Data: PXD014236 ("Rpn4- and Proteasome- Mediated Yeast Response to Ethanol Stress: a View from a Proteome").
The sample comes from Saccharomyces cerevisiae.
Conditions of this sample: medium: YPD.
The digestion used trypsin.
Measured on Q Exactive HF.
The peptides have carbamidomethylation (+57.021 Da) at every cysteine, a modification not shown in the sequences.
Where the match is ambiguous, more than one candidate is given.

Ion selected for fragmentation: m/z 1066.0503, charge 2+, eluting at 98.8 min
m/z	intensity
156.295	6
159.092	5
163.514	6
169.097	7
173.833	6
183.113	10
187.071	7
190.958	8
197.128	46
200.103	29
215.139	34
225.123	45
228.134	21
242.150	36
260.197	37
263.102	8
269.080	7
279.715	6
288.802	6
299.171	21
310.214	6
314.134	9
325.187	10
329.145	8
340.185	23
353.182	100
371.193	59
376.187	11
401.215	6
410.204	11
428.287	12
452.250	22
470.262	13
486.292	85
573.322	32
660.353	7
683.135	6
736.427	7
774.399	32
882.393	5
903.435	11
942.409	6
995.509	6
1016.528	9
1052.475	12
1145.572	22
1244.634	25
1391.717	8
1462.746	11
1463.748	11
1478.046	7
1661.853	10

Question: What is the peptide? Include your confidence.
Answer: ELQVAQAFVELENSSPELK
Conf.: 99%

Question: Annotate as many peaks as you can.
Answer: {"353.182": "b3-H2O", "486.292": "y4", "371.193": "b3", "225.123": "b2-H2O", "260.197": "y2", "242.150": "LQ internal", "215.139": "a2", "573.322": "y5", "774.399": "y7", "200.103": "AQ internal", "1244.634": "y11", "340.185": "PEL internal", "1145.572": "y10", "452.250": "b4-H2O", "299.171": "QVA internal", "228.134": "QV internal", "470.262": "b4", "1463.748": "y13 iso1", "903.435": "y8", "1462.746": "y13", "376.187": "FVE internal", "1661.853": "y15", "314.134": "SPE internal", "1016.528": "y9", "1391.717": "y12", "660.353": "y6"}

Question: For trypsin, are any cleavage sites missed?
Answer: Zero missed sites.